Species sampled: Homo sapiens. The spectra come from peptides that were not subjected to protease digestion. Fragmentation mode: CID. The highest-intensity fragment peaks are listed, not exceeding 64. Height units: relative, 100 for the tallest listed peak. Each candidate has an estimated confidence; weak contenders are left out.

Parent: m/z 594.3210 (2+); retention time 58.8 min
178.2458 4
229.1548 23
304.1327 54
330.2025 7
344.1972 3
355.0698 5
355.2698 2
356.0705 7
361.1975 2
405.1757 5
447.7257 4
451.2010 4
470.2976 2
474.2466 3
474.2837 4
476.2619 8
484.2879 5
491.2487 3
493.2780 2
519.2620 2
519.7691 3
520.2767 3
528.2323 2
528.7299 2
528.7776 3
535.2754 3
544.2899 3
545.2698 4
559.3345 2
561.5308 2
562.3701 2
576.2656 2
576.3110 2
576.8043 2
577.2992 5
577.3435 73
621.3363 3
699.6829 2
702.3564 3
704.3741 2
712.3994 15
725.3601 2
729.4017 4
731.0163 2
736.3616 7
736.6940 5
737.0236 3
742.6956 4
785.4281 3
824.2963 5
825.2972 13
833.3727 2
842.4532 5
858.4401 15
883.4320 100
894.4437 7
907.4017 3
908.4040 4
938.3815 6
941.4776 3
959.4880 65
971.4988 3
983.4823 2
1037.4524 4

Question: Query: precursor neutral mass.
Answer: That works out to 1186.627 Da: (m/z − 1.00728) × 2.

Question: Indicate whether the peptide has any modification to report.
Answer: The answer is no.

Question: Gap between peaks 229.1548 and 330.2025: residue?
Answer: Here the gap is 101.0477, a match for threonine (T) with its residue mass of 101.0477.

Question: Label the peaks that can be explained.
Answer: {"229.1548": "y2 +PL", "330.2025": "y3 +T", "833.3727": "y7", "355.2698": "b3 +KLL", "470.2976": "b4 +D", "729.4017": "b6 +QM", "858.4401": "b7 +E", "959.4880": "b8 +T", "528.7776": "b9++ +P", "941.4776": "b8-H2O", "519.7691": "b9-H2O++"}

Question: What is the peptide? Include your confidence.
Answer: KLLDQMETPL (confident, 99%)

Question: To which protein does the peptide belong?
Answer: Cathepsin G (CTSG, P08311), residues 246 to 255.

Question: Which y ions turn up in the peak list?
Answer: y2, y3 and y7.

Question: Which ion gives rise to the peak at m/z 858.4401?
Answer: m/z 858.4401 is b7: the first 7 residues (KLLDQME), charge 1+.